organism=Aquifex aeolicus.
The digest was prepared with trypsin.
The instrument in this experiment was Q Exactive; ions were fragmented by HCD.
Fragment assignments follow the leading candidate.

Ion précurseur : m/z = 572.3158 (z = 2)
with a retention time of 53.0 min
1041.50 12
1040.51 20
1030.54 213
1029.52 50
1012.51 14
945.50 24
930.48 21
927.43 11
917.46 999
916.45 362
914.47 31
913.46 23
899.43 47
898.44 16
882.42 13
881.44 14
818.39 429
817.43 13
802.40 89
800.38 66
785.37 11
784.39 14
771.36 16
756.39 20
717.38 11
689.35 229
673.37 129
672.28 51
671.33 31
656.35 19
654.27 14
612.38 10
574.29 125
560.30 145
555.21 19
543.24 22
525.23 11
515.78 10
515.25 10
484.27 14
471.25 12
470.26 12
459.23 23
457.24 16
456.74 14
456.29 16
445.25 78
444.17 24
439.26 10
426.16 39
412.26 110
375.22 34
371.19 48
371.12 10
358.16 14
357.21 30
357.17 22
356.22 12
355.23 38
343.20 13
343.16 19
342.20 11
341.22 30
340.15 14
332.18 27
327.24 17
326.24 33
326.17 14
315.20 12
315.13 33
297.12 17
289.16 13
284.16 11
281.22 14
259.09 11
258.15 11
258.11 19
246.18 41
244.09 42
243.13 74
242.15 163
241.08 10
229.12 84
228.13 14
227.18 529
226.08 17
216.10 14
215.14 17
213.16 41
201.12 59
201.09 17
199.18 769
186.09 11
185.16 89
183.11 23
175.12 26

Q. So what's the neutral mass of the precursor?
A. Multiplying (m/z − 1.00728) by 2 gives a neutral mass of 1142.617 Da.

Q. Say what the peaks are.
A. y2 = 246.18, y3 = 375.22, y5 = 560.30, y6 = 689.35, y7 = 818.39, y8 = 917.46, y8^2 = 459.23, y9 = 1030.54, b2 = 227.18, b3 = 326.24, y3-H2O = 357.21, y6-H2O = 671.33, y7-H2O = 800.38, a2 = 199.18, int(LV-CO) = 185.16, int(GQ) = 186.09, int(VE-CO) = 201.12, int(LV) = 213.16, int(VE) = 229.12, int(EE-H2O) = 241.08, int(QE) = 258.11, int(EE) = 259.09, int(EGQ-H2O) = 297.12, int(EGQ) = 315.13, int(VEE-H2O) = 340.15, int(LVE) = 342.20, int(QEV) = 357.17, int(VEE) = 358.16, int(EEGQ) = 444.17

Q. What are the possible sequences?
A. ILVEEGQEVK (confidence 99%)
Likely interfering peptide: IINEVEGVNR [z=2] - y1 = 175.12, y2 = 289.16, b3 = 341.22, y4 = 445.25, b4 = 470.26, y5 = 574.29, y6 = 673.37, y7 = 802.40, y8 = 916.45